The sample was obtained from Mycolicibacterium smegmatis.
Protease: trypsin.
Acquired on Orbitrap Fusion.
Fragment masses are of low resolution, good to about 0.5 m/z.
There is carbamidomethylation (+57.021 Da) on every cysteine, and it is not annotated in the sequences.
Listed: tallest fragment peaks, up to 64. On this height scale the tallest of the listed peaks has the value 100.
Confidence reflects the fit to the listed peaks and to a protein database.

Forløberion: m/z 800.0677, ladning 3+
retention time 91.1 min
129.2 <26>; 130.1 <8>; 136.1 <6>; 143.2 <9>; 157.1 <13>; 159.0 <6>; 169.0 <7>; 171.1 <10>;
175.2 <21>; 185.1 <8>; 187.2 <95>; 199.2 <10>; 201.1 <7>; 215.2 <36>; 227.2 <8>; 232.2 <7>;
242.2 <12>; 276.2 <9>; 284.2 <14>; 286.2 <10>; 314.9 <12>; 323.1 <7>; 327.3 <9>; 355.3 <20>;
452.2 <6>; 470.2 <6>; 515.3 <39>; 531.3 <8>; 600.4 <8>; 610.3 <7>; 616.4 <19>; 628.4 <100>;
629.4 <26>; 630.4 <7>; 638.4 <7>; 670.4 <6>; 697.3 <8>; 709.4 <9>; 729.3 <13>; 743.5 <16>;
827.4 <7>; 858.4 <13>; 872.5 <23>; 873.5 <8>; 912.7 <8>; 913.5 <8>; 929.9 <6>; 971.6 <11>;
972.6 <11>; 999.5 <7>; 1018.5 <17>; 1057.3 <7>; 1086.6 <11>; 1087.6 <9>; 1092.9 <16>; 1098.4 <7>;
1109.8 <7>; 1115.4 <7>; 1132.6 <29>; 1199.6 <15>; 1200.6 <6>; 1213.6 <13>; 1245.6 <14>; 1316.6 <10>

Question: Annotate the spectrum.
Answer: y1 = 175.2, y2 = 276.2, y5 = 531.3, y6 = 628.4, y6 2+ = 314.9, y7 = 743.5, y8 = 872.5, y9 = 971.6, y10 = 1086.6, y19 2+ = 999.5, y20 2+ = 1057.3, y21 2+ = 1092.9, b2 = 215.2, b3 = 286.2, b4 2+ = 201.1, y1-H2O = 157.1, y6-H2O = 610.3, b5-H2O = 470.2, b8-H2O = 697.3, a2 = 187.2, y11 or b12 = 1199.6, y6 iso1 = 629.4, y8 iso1 = 873.5, y10 iso1 = 1087.6

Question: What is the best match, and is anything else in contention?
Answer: TLADSIGGHAFELDVEDPAAITR
Probability correct: 0.99